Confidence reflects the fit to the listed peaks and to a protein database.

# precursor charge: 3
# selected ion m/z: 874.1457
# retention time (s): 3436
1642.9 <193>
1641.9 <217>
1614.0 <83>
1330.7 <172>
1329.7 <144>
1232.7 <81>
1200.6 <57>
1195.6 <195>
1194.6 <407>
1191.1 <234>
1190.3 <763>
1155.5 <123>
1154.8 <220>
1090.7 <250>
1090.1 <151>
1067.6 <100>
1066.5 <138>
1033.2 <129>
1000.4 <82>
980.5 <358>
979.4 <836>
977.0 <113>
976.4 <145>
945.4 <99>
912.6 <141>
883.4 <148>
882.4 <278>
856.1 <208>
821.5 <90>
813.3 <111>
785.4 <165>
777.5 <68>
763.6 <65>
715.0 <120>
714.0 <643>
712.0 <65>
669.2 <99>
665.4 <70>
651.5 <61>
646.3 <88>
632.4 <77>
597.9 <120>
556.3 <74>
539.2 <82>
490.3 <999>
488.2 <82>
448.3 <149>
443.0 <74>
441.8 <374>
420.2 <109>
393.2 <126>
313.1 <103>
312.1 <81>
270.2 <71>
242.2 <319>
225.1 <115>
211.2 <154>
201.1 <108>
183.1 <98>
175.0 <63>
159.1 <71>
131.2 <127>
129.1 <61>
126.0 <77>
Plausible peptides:
  LQAENLQLRQPPGPVPPPSLPSER (very high)
Modifications: none; Molecular formula: C116H190N34O35; Calculated monoisotopic mass: 2619.4133 Da; Precursor mass error: +0.8 ppm; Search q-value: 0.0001; From protein: ARF GTPase-activating protein GIT1 (Git1, Q68FF6); Taxon: Mus musculus; Measured neutral mass: 2619.415 Da; Order not fixed by the main ion series: L1-Q2, G13-V15, P18-L20, P21-E23
What each peak is: 490.3 = y9²⁺, 979.4 = y9, 1190.3 = y22²⁺, 714.0 = y14²⁺, 1194.6 = b10, 441.8 = y8²⁺, 980.5 = y9 iso1, 242.2 = b2, 882.4 = y8, 1154.8 = y21²⁺, 1641.9 = b15, 856.1 = y16²⁺, 1195.6 = b10 iso1, 1642.9 = b15 iso1, 785.4 = y7, 1090.1 = y20²⁺, 883.4 = y8 iso1, 976.4 = y18²⁺, 1329.7 = y13, 912.6 = y17²⁺, 1066.5 = b9, 1033.2 = y19²⁺, 393.2 = y7²⁺, 597.9 = b10²⁺, 225.1 = b2-NH3, 313.1 = b3, 1067.6 = b9 iso1, 669.2 = b6, 821.5 = b15²⁺, 646.3 = b11²⁺, 539.2 = b5-NH3, 488.2 = y4, 1232.7 = y12, 556.3 = b5, 665.4 = y13²⁺, 175.0 = y1

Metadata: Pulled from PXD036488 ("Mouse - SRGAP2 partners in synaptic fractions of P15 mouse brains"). The biological source of the sample is Mus musculus. Experimental condition: strain: Swiss; material: brain synaptic membrane fraction; time: postnatal day 15; extract: co-immunoprecipitation, on-bead tryptic digest. Proteolysis was carried out with trypsin. The spectra come from Orbitrap Fusion, and fragmentation was by HCD. Low-resolution MS/MS; allow 0.5 m/z on fragment masses.